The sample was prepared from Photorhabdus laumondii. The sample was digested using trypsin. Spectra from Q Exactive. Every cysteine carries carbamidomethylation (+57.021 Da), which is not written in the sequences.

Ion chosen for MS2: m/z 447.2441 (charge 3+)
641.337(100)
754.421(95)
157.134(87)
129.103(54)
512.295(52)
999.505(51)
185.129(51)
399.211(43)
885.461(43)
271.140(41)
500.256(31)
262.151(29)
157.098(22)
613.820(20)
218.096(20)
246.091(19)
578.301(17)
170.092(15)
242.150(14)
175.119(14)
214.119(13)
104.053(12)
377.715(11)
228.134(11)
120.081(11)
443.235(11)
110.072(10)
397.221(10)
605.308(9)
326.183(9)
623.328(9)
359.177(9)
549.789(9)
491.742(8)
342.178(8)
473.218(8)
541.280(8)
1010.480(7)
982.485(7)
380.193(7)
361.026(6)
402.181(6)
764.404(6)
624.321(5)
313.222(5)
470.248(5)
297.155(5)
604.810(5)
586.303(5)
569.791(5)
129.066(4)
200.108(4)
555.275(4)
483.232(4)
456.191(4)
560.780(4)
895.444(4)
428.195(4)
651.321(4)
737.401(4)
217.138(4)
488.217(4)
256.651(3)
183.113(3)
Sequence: IAGVNMLELHSR
Certainty: confident, 99%
Modifications: none; Formula: C57H98N18O17S; Precursor mass error: +2.0 ppm; Intensity explained: 89%; Protein: ATP-grasp domain-containing protein (GPY51_02720, A0A6L9JM75)
Explained peaks: imm. M 104.053 | imm. H 110.072 | internal AG 129.066 | internal GV-CO 129.103 | internal GV 157.098 | a2 157.134 | y1 175.119 | b2 185.129 | y3(2+) 200.108 | internal VN 214.119 | internal NM-CO 218.096 | internal AGV 228.134 | b3 242.150 | internal NM 246.091 | y4(2+) 256.651 | y2 262.151 | internal GVN 271.140 | internal AGVN 342.178 | internal NML 359.177 | y6(2+) 377.715 | internal ELH 380.193 | y3 399.211 | internal GVNM 402.181 | y7(2+) 443.235 | internal NMLE 488.217 | y8-NH3(2+) 491.742 | y8(2+) 500.256 | y4 512.295 | y9-NH3(2+) 541.280 | y9(2+) 549.789 | y10-NH3(2+) 569.791 | y10(2+) 578.301 | b6 586.303 | y11-H2O(2+) 604.810 | y11-NH3(2+) 605.308 | y11(2+) 613.820 | y5-H2O 623.328 | y5-H2O+i 624.321 | y5 641.337 | y6-NH3 737.401 | y6 754.421 | y7 885.461 | y8-NH3 982.485 | y8 999.505